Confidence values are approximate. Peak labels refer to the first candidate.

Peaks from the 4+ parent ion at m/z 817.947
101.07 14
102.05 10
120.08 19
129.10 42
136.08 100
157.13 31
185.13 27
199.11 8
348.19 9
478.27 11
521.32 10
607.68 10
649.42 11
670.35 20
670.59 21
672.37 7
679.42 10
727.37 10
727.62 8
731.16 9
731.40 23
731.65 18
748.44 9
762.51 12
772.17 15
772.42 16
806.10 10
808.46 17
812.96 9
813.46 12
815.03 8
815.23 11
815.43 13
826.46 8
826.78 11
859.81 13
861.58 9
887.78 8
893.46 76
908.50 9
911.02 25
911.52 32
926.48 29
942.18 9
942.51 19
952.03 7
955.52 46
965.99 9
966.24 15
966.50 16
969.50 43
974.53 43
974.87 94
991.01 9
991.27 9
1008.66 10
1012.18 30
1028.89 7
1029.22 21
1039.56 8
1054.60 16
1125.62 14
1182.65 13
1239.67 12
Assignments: 521.32 is y4+; 649.42 is y5+; 762.51 is y6+; 861.58 is y7+; 1008.66 is y8+; 748.44 is y13++; 812.96 is y14++; 911.02 is y16++; 607.68 is y16+++; 1125.62 is y20++; 826.46 is y22+++; 908.50 is y24+++; 942.18 is y25+++; 974.53 is y26+++; 731.16 is y26++++; 1028.89 is y27+++; 185.13 is b2+; 348.19 is b3+; 966.50 is b18++; 157.13 is a2+; 813.46 is prec-H2O++++; 672.37 is int PTFVNI; 102.05 is E immonium; 120.08 is F immonium; 136.08 is Y immonium; 911.52 is y16++ iso1; 942.51 is y25+++ iso1; 974.87 is y26+++ iso1; 1029.22 is y27+++ iso1
Ranked matches:
- ALYPTFVNIGDKEPVEGTSELFVLKFKAR	0.99
Modifications: none | Theoretical neutral mass: 3267.7544 Da | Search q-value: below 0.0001 | Protein match: Glycoside hydrolase family 31 (Amuc_1008, B2UQU9) | Protein positions: 1259-1287 | Taxon: Akkermansia muciniphila | Measured neutral mass: 3267.759 Da

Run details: The biological source of the sample is Akkermansia muciniphila ATCC BAA-835. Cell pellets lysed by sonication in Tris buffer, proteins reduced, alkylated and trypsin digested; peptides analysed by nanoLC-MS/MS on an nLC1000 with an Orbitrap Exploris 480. Sample conditions: strain: MucT (ATCC BAA-835); material: cells; medium: basal medium; treatment: vehicle control; time: 12 h. Protease used: trypsin. Instrument and fragmentation method: Orbitrap Exploris 480, HCD.